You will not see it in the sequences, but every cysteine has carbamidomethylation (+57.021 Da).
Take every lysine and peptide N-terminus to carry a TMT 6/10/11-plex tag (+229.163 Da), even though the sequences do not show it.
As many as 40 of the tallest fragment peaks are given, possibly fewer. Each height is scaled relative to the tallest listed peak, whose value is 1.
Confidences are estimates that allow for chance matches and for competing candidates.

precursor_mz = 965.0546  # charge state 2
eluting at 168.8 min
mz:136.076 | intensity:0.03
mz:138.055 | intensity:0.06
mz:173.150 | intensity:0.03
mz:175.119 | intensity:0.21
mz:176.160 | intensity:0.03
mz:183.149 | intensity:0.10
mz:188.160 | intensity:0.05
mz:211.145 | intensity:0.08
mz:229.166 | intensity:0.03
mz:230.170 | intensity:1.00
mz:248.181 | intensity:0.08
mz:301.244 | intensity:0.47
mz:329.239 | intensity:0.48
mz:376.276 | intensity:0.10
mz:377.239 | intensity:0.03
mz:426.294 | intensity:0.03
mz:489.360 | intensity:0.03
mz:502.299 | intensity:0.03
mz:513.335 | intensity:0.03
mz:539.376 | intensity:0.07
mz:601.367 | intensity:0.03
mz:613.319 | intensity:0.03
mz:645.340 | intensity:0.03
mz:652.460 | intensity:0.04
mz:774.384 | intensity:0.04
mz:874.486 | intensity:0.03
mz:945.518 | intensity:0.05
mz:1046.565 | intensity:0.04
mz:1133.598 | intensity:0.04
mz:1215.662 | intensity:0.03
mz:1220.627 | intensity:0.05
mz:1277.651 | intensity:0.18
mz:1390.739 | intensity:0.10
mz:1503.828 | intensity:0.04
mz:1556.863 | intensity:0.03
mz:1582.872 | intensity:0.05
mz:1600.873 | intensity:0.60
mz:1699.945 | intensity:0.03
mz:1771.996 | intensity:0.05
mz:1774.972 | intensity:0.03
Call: VPLLGSSTACIVVLDR
P(correct): 0.99
PTMs: only the fixed ones
Intensity explained: 84%
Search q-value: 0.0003
Protein: Protein phosphatase PTC7 homolog (PPTC7, Q8NI37)
Position in protein: 131-146
Precursor neutral mass: 1928.095 Da
What each peak is:
230.170 intact tag
1600.873 y(15)
329.239 b(1)
301.244 a(1)
175.119 y(1)
1277.651 y(12)
1390.739 y(13)
183.149 int PL-28
211.145 int PL
539.376 b(3)
1582.872 y(15)-18
1220.627 y(11)
945.518 y(8)
1503.828 y(14)
1133.598 y(10)
652.460 b(4)
1046.565 y(9)
601.367 y(5)
426.294 b(2)
1215.662 b(10)
874.486 y(7)
502.299 y(4)

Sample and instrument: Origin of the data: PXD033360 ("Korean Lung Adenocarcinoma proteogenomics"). Organism(s): Homo sapiens. Proteogenomic study of lung adenocarcinoma in never-smokers lacking EGFR and ALK alterations, integrating genome, transcriptome and TMT-based proteome and phosphoproteome of tumors and adjacent normal tissue. Tumors were classified into proliferation, immune, angiogenesis and metabolism subgroups with distinct outcomes. Each run is one high-pH fraction of a TMT 10-plex set mixing several patients' samples. Recorded for this sample: material: lung tissue; clinical group: never-smoker lung adenocarcinoma without EGFR or ALK alteration; extract: tryptic peptides, high-pH reversed-phase fraction, global proteome; fraction: 22. The protein sample was treated with trypsin for digestion. MS instrument: Q Exactive | fragmentation: HCD.